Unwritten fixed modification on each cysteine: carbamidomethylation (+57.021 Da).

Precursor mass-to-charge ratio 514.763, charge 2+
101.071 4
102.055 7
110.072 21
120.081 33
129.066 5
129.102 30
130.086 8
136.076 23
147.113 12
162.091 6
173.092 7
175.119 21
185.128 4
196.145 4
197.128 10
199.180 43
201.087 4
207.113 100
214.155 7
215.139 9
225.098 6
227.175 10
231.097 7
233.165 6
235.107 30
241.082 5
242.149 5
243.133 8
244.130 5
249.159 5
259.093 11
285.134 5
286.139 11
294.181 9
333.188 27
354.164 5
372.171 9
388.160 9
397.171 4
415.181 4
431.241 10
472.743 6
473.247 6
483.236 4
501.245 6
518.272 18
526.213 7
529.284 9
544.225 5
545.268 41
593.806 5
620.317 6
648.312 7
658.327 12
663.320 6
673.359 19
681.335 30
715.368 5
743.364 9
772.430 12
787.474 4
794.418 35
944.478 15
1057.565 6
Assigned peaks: 147.113: y1 | 294.181: y2 | 431.241: y3 | 518.272: y4 | 681.335: y5 | 794.418: y6 | 235.107: b2 | 129.102: y1-H2O | 130.086: y1-NH3 | 501.245: y4-NH3 | 663.320: y5-H2O | 207.113: a2 | 225.098: internal SH | 285.134: internal HF | 388.160: internal YSH | 110.072: imm. H | 120.081: imm. F | 136.076: imm. Y
Call: SFLYSHFK
Probability correct: 0.99
Alternatives: none close
Modifications: none
Molecular formula: C51H69N11O12
Theoretical neutral mass: 1027.5127 Da
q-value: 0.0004
From protein: Leukotriene A-4 hydrolase (Lta4h, P24527)
Species: Mus musculus

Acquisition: Sample source (organism): Mus musculus. Experimental condition: genotype: wild type; material: bladder; extract: integral membrane fraction (carbonate-extracted); time: adult. enzyme=trypsin.